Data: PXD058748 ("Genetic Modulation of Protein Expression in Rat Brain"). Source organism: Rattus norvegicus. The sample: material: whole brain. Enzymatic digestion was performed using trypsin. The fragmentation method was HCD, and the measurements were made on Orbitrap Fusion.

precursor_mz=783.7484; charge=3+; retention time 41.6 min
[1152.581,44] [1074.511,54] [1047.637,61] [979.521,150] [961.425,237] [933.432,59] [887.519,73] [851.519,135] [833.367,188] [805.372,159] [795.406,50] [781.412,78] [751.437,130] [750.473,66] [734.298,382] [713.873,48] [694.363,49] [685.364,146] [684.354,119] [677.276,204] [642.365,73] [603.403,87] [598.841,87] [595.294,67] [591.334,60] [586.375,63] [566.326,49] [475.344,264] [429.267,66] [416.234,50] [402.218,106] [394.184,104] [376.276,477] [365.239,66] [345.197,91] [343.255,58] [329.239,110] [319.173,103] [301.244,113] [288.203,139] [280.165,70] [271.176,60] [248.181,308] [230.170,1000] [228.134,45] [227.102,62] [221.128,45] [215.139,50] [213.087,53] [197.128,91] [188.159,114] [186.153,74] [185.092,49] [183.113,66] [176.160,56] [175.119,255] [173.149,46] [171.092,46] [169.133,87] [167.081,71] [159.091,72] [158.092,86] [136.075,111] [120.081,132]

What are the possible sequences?
[+229.1629]-GDC[+57.0215]DGVQINNPVTFQVK[+229.1629], probability 99%

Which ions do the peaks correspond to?
230.170,tag ion
376.276,y_1
734.298,b_5
475.344,y_2
961.425,b_7
677.276,b_4
833.367,b_6
805.372,a_6
851.519,y_5
120.081,imm(F)
402.218,b_2
603.403,y_3
750.473,y_4
586.375,y_3-NH3
1047.637,y_7
933.432,a_7
1074.511,b_8

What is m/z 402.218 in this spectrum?
The peak at m/z 402.218 comes from b_2, that is, the first 2 residues (GD), charge 1+.

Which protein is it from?
Integrin beta (Itgb2, A0A9K3Y824), residues 398 to 414.

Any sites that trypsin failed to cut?
There are none.

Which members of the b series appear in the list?
b2, b4, b5, b6, b7 and b8.